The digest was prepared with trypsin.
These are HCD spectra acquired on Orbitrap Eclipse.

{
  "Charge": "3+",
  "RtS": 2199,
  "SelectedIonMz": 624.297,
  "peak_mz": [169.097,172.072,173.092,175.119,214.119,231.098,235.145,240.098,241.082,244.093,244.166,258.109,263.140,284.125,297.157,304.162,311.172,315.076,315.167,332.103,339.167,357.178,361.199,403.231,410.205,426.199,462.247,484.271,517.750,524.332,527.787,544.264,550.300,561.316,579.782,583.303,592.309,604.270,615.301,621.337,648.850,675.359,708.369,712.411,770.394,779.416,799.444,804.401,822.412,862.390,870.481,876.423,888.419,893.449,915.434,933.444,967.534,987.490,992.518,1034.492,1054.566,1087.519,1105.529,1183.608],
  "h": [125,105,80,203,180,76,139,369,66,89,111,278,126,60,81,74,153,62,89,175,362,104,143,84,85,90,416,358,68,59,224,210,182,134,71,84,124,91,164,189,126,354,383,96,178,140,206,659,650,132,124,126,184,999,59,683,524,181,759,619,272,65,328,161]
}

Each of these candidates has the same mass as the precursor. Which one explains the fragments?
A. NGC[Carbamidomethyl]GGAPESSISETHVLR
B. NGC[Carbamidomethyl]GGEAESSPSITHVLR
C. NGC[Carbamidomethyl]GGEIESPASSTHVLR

Answer C: NGC[Carbamidomethyl]GGEIESPASSTHVLR. Matched b and y ions by option: 5 for A, 6 for B and 15 for C.

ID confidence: confident
Ions assigned: 175.12 [y1 +R], 524.33 [y4 +HVL], 712.41 [y6 +ST], 799.44 [y7 +S], 870.48 [y8 +A], 967.53 [y9 +P], 484.27 [y9^2], 1054.57 [y10 +S], 527.79 [y10^2], 1183.61 [y11 +E], 592.31 [y11^2], 648.85 [y12^2 +I], 770.39 [y15^2 +GGE], 172.07 [b2 +NG], 332.10 [b3 +C[Carbamidomethyl]], 583.30 [y11-H2O^2], 315.08 [b3-NH3], 244.09 [int. GGE], 357.18 [int. GGEI]